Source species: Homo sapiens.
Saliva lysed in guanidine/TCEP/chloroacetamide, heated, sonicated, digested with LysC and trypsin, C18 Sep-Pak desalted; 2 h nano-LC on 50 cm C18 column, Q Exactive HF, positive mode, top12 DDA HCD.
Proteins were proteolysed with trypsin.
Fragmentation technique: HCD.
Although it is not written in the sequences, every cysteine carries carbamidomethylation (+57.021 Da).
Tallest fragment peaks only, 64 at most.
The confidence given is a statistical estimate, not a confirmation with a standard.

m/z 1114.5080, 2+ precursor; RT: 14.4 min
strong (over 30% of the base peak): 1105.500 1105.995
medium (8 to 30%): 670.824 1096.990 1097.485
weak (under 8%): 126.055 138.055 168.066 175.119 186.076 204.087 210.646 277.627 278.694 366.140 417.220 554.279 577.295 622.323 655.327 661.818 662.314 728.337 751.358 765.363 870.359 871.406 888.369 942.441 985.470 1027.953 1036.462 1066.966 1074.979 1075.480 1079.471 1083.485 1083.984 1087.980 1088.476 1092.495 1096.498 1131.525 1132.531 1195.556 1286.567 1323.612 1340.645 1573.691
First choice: QTQEATNDQNRGTETHGQGR, very likely, 90%
PTMs: none; Formula: C85H138N34O37; Precursor mass error: +2.3 ppm; Protein: Cornulin (CRNN, Q9UBG3); Organism: Homo sapiens; Precursor neutral mass: 2227.001 Da
Peak assignments: y1 (175.119), y4 (417.220), y5 (554.279), y6 (655.327), y12-H2O(2+) (661.818), y12-NH3(2+) (662.314), y12(2+) (670.824), y13(2+) (728.337), b8-H2O (870.359), y16(2+) (871.406), b8 (888.369), y9 (942.441), p-H2O(2+) (1105.500), p-NH3(2+) (1105.995), y11-NH3 (1195.556), b11 (1286.567), y12-NH3 (1323.612), y12 (1340.645), b14 (1573.691)